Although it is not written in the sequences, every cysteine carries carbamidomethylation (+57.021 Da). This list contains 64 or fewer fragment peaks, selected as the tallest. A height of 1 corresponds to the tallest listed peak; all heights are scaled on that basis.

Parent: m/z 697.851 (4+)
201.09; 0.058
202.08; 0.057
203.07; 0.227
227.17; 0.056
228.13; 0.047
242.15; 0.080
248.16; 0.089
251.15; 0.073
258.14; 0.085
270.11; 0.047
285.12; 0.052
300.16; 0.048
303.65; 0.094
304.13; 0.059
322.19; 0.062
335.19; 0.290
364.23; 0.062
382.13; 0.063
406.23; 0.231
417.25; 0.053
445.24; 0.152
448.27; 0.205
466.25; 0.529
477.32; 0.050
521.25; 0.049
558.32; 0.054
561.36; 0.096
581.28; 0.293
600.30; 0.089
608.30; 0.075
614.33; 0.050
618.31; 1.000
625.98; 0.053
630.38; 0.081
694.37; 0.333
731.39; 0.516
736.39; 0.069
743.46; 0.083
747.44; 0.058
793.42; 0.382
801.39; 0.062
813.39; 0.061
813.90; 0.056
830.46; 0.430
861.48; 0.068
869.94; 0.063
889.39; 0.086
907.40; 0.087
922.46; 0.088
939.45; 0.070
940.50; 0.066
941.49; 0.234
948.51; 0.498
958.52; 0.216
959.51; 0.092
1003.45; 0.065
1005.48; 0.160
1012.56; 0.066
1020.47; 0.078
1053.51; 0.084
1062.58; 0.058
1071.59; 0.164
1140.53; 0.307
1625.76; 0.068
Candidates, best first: {"SDNGAEILIHIGIDTVSMEGKGFEQK": 0.90}
Mods: none
Calculated monoisotopic mass: 2787.3749 Da
Share of listed intensity explained: 17%
Cleavages seen: 10 of 25
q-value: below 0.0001
Organism: Streptococcus mutans
Observed mass: 2787.375 Da
Assigned peaks:
b2+ 203.07
y2-NH3+ 258.14
y5+ 608.30
y17+++ 625.98
y6+ 736.39
y7+ 793.42
y15++ 813.39
y16++ 869.94
y8+ 922.46
y9+ 1053.51
y10+ 1140.53
y15+ 1625.76

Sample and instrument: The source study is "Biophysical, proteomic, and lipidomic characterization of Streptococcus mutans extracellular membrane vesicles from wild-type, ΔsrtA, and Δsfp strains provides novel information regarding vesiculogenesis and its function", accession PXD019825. Species of origin: Streptococcus mutans serotype C. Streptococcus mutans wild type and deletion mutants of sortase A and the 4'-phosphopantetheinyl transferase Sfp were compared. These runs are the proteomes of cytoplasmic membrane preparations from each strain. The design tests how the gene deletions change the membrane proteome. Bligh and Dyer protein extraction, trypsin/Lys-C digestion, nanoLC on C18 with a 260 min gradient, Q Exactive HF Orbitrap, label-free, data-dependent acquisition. Sample conditions: material: cytoplasmic membrane; medium: Terleckyj defined medium; genotype: srtA deletion. The protein sample was treated with trypsin for digestion. Measured on Q Exactive HF.